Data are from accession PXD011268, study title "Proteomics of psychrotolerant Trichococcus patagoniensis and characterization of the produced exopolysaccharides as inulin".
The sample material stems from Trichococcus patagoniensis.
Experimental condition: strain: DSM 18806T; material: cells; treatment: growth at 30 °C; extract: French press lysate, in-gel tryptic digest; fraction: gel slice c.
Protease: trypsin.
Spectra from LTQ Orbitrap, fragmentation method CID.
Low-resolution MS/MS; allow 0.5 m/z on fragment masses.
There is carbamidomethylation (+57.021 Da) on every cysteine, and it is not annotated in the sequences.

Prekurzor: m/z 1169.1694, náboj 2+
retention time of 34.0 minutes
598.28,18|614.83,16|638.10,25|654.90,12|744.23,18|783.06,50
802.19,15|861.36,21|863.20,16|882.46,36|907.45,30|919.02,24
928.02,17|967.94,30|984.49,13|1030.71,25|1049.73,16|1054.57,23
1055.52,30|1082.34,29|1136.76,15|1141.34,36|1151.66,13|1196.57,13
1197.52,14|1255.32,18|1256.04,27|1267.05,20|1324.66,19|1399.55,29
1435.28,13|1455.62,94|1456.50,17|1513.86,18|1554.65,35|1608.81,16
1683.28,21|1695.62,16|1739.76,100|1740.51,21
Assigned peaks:
598.28	y5
638.10	b7-NH3
783.06	b8 or y7
882.46	b9
919.02	b19 2+
1054.57	y10
1082.34	b11
1141.34	y11
1196.57	b12
1255.32	y12
1455.62	y14
1456.50	y14 iso1
1554.65	y15
1608.81	b17-NH3
1739.76	b18
Peptide call: LLNAGADKVSLNSSALANPQLIK - probable
Mods: none; Theoretical neutral mass: 2336.3064 Da; Precursor error: +7.6 ppm; Intensity explained: 53%; Bond coverage: 7 of 22; From protein: Imidazole glycerol phosphate synthase subunit HisF (hisF, A0A2T5IDB3); Location: 92-114; Organism: Trichococcus patagoniensis; Observed mass: 2336.324 Da